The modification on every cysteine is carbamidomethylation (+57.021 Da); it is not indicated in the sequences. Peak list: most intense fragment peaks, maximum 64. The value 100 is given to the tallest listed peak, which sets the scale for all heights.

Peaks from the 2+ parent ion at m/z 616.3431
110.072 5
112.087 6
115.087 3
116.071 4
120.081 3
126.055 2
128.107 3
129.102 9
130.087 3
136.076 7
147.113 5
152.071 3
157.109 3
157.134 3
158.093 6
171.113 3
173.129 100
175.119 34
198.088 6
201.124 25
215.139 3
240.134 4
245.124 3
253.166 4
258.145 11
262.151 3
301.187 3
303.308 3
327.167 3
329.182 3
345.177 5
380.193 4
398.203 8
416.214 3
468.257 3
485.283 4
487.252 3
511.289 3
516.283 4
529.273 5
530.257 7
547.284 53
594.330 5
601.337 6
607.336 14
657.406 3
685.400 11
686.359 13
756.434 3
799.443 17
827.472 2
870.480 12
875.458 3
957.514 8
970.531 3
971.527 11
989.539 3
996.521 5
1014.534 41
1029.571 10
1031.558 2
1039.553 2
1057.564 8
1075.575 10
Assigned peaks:
  175.119 y1
  262.151 y2
  547.284 y5
  1031.558 y10
  516.283 y10++
  201.124 b2
  258.145 b3
  345.177 b4
  416.214 b5
  685.400 b7
  970.531 b10
  1057.564 b11
  157.109 y1-H2O
  158.093 y1-NH3
  245.124 y2-NH3
  529.273 y5-H2O
  530.257 y5-NH3
  686.359 y6-NH3
  799.443 y7-NH3
  870.480 y8-NH3
  957.514 y9-NH3
  1014.534 y10-NH3
  240.134 b3-H2O
  327.167 b4-H2O
  398.203 b5-H2O
  511.289 b6-H2O
  1039.553 b11-H2O
  173.129 a2
  657.406 a7
  1029.571 a11
  607.336 parent-H2O++
  171.113 int(LG)
  329.182 int(LGSA)
  112.087 imm R-NH3
Candidates: {"SLGSALRPSTSR": "99%"}
Modifications: none
Theoretical neutral mass: 1230.6680 Da
Precursor mass error: +2.9 ppm
Bond coverage: 7 of 11
From protein: Vimentin (Vim, P20152)
Species: Mus musculus
Precursor neutral mass: 1230.672 Da

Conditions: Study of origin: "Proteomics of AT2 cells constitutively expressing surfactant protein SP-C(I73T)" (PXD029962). Organism(s): Mus musculus. Conditions of this sample: strain: C57BL/6J; material: isolated lung alveolar type 2 cells; genotype: wild type (WT/CreERT). Peptides were generated by digestion with trypsin. The instrument was Q Exactive HF, and the fragmentation method was HCD.